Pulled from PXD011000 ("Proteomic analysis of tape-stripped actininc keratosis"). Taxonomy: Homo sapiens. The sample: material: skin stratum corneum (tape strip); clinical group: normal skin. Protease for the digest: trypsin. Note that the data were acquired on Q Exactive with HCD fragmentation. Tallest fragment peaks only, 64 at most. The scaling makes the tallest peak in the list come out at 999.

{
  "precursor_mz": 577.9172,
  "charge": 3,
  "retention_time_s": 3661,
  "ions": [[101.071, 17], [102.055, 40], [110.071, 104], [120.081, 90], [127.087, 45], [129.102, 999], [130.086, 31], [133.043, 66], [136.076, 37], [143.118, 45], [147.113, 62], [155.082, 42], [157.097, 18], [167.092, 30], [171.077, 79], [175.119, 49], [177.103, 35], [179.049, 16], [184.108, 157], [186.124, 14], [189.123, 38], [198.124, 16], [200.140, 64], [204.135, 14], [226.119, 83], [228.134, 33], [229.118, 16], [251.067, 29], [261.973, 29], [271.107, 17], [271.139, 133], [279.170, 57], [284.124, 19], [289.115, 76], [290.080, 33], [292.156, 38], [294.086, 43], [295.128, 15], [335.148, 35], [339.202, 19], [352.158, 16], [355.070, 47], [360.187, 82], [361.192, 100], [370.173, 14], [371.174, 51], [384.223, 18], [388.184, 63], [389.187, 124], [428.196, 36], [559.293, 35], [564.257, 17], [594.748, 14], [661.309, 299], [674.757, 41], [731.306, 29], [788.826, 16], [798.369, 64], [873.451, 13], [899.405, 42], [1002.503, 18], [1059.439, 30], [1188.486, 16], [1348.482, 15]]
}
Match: (+57.02)-VNLC(+57.02)EC(+57.02)THPTQC(+57.02)R
Confidence: highly likely
PTMs: carbamidomethylation on the N-terminus, carbamidomethylation on C4, carbamidomethylation on C6 and carbamidomethylation on C12; Chemical formula: C67H110N24O24S3; Calculated monoisotopic mass: 1730.7287 Da; Explained intensity: 54%; Cleavages seen: 11 of 12
Fragment ions: 101.071 [imm Q], 102.055 [imm E], 110.071 [imm H], 129.102 [a1], 133.043 [imm C(cam)], 157.097 [b1], 175.119 [y1], 200.140 [NL-CO internal], 228.134 [NL internal], 271.139 [b2], 290.080 [C(+57.02)E internal], 335.148 [y2], 384.223 [b3], 564.257 [y4], 594.748 [y9 2+], 661.309 [y5], 674.757 [y10 2+], 731.306 [y11 2+], 798.369 [y6], 899.405 [y7], 1059.439 [y8], 1188.486 [y9]